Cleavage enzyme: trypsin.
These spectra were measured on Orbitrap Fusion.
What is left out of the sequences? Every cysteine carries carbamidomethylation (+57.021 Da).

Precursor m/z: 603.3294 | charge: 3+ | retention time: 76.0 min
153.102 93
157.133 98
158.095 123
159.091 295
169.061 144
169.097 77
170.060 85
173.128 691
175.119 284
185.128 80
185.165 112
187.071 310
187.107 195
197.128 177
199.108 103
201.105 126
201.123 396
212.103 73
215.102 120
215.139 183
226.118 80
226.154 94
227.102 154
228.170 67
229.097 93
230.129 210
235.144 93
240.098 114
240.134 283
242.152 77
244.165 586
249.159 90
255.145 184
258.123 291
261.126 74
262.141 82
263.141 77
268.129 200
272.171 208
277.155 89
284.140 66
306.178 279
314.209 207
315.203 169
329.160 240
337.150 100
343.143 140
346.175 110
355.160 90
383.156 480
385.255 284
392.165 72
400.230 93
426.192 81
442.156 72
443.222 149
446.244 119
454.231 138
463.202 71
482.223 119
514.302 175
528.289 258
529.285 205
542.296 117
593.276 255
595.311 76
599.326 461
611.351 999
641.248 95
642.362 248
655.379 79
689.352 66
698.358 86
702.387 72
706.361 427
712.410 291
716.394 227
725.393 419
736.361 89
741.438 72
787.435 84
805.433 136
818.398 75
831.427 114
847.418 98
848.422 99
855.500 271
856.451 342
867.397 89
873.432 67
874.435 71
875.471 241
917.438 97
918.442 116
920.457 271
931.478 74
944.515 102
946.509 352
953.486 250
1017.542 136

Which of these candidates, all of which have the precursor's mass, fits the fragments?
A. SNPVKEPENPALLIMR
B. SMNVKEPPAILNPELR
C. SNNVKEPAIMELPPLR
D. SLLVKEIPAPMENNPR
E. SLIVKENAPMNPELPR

E. A count of matched b and y ions gives 1 for A, 3 for B, 3 for C, 5 for D and 14 for E.

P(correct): 99%
Assigned peaks: {"y1-NH3": 158.095, "a2": 173.128, "y1": 175.119, "b2": 201.123, "y2-NH3": 255.145, "y2": 272.171, "y5 2+": 306.178, "b3": 314.209, "internal PMN": 343.143, "y3": 385.255, "internal KENA": 443.222, "internal NPEL": 454.231, "y4": 514.302, "b10 2+": 542.296, "b11 2+": 599.326, "y5": 611.351, "y12-H2O 2+": 689.352, "y12 2+": 698.358, "y6": 725.393, "b8": 855.500, "y8": 953.486}
Probable second peptide in the scan: EGVDVIM[Oxidation]MAPK, 2+, precursor 603.30. Ions: b2 187.071, y2 244.165, y3 315.203, y4 446.244, y5 593.276, y6 706.361, y7 805.433, y8 920.457